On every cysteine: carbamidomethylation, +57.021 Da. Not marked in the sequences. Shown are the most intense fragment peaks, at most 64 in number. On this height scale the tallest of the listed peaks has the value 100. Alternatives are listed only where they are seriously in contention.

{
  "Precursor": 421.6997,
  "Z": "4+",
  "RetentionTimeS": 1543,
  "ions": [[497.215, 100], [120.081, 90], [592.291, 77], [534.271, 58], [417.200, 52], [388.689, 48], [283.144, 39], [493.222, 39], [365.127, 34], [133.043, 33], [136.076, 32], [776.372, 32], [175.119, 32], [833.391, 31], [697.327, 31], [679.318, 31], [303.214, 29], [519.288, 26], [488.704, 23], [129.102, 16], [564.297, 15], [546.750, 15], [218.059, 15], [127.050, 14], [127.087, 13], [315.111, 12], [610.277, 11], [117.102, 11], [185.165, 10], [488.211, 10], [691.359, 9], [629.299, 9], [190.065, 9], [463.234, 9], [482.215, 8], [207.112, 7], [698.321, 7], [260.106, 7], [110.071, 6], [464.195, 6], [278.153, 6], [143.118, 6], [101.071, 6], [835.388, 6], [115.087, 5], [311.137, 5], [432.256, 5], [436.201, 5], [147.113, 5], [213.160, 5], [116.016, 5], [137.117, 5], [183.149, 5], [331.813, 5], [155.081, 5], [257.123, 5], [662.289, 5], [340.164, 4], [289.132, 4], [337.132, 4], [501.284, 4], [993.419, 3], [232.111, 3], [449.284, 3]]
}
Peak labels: imm(F) 120.08, int. GP-CO 127.09, imm(C(cam)) 133.04, int. GP 155.08, y1 175.12, int. CG-CO 190.07, int. CG 218.06, int. VC-CO 232.11, int. VC 260.11, b2 289.13, y2 303.21, int. CGP 315.11, y8+++ 331.81, y5++ 340.16, int. CGF 365.13, y6++ 388.69, y7++ 417.20, y3 432.26, int. CGFV 464.20, y8-H2O++ 488.21, y8-NH3++ 488.70, b4 493.22, y8++ 497.22, y4 519.29, y9++ 546.75, a5 564.30, b5 592.29, y5-NH3 662.29, y5 679.32, b6 691.36, y12++ 698.32, y6 776.37, y7 833.39, y8 993.42
Peptide call: KCGFVVCGPCSEKR, probability 99%
Elemental formula: C69H114N22O21S3
Monoisotopic mass: 1682.7691 Da
Share of listed intensity explained: 71%
Source protein: Pleckstrin homology domain-containing family F member 2 (PLEKHF2, Q9H8W4)
Order not fixed by the main ion series: K1-C2, G3-F4

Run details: Sample origin: Homo sapiens. Protein cleavage by trypsin. The peptide ions were fragmented by HCD.